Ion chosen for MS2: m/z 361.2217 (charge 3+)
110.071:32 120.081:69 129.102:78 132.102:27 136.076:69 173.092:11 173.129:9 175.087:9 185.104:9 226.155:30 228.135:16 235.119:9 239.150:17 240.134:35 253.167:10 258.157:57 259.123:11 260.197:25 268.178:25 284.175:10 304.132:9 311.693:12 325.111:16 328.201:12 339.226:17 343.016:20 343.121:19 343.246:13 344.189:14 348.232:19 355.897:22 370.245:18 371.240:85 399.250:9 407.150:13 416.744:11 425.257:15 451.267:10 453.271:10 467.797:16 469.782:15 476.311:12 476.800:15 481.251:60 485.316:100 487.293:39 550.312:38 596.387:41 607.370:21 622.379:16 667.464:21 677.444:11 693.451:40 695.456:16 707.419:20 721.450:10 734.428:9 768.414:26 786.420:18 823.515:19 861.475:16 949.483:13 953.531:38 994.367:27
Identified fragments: 110.07 H immonium, 132.10 y1, 268.18 b2-NH3, 311.69 b5^2, 416.74 b7-NH3^2, 425.26 b7^2, 622.38 b5, 693.45 a6, 721.45 b6
Putative peptide: KRHSLVQTL
Est. probability: 90%
Mods: none; Chemical formula: C47H84N16O13; Calculated monoisotopic mass: 1080.6404 Da; Precursor error: +2.7 ppm; Share of listed intensity explained: 12%; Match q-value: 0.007
Likely also present: TRIPKVQKL, 3+, precursor 361.57. Ions: 258.16 b2, 260.20 y2, 371.24 b3, 596.39 b5, 695.46 b6, 823.52 b7

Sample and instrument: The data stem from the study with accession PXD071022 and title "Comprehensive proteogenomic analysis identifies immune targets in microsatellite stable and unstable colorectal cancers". Material from Homo sapiens was analysed. Sample details: material: primary tumor tissue (colon); clinical group: colorectal adenocarcinoma; extract: HLA class I peptides (W6/32 immunoprecipitation). Protease digestion: not performed. Instrument of acquisition: Orbitrap Ascend.